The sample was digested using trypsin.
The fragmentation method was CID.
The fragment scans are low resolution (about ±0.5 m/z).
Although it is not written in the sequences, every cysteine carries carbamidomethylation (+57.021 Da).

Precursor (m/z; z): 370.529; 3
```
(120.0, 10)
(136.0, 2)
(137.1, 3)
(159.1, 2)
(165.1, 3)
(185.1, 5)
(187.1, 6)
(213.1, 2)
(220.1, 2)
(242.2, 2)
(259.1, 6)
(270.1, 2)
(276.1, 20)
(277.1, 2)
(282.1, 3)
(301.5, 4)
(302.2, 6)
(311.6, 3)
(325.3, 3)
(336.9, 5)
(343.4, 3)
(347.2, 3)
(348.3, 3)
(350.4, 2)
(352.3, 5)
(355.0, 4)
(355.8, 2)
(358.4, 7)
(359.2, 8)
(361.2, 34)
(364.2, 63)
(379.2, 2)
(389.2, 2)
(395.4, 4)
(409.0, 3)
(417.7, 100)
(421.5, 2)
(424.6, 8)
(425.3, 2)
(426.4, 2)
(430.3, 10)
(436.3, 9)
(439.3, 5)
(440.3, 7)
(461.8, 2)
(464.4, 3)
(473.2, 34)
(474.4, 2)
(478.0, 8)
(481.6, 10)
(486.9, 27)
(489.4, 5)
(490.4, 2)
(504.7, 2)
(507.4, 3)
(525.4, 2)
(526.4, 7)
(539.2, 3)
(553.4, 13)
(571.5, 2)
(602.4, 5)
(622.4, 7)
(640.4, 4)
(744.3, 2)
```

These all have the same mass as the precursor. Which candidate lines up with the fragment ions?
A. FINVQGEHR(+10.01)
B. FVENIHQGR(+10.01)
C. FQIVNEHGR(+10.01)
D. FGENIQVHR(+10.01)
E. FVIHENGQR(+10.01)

C, which is FQIVNEHGR(+10.01). Looking at matched b and y ions, we get 5 for A, 5 for B, 11 for C, 3 for D and 3 for E.

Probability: 0.99
Explained peaks: 417.7 y7 2+, 361.2 y6 2+ or a3, 276.1 b2, 120.0 imm. F, 481.6 y8 2+, 622.4 y5, 602.4 b5, 185.1 y1, 242.2 y2, 389.2 b3, 379.2 y3